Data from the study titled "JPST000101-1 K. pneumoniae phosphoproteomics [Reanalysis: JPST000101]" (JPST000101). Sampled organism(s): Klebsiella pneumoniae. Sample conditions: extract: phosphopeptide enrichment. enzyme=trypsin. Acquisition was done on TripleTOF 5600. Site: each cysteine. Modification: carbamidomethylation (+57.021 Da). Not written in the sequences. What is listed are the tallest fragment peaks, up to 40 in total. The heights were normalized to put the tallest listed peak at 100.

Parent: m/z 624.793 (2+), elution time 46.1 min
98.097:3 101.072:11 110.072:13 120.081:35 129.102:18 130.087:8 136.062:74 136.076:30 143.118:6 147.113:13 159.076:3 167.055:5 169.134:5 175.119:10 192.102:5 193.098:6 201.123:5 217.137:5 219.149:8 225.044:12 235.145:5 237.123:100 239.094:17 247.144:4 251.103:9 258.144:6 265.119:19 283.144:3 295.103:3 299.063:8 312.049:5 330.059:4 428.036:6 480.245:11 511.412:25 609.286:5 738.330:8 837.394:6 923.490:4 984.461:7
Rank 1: TYFVEEGFEK (99%)
Modifications: none
Chemical formula: C59H81N11O19
Theoretical neutral mass: 1247.5710 Da
Intensity explained: 53%
Cleavages seen: 6 of 9
Protein match: 3-hydroxy-5-phosphonooxypentane-2,4-dione thiolase (lsrF, A6TEB4)
Residues: 204-213
Organism: Klebsiella pneumoniae
Measured neutral mass: 1247.571 Da
Labelled peaks:
98.097 3 ?
101.072 11 ?
110.072 13 ?
120.081 35 immonium F
129.102 18 y1-H2O
130.087 8 y1-NH3
136.062 74 ?
136.076 30 immonium Y
143.118 6 ?
147.113 13 y1
159.076 3 ?
167.055 5 ?
169.134 5 ?
175.119 10 ?
192.102 5 ?
193.098 6 ?
201.123 5 ?
217.137 5 ?
219.149 8 internal FV-CO
225.044 12 ?
235.145 5 ?
237.123 100 a2
239.094 17 ?
247.144 4 internal FV
251.103 9 ?
258.144 6 y2-H2O
265.119 19 b2
283.144 3 ?
295.103 3 ?
299.063 8 ?
312.049 5 ?
330.059 4 ?
428.036 6 ?
480.245 11 y4
511.412 25 ?
609.286 5 y5
738.330 8 y6
837.394 6 y7
923.490 4 ?
984.461 7 y8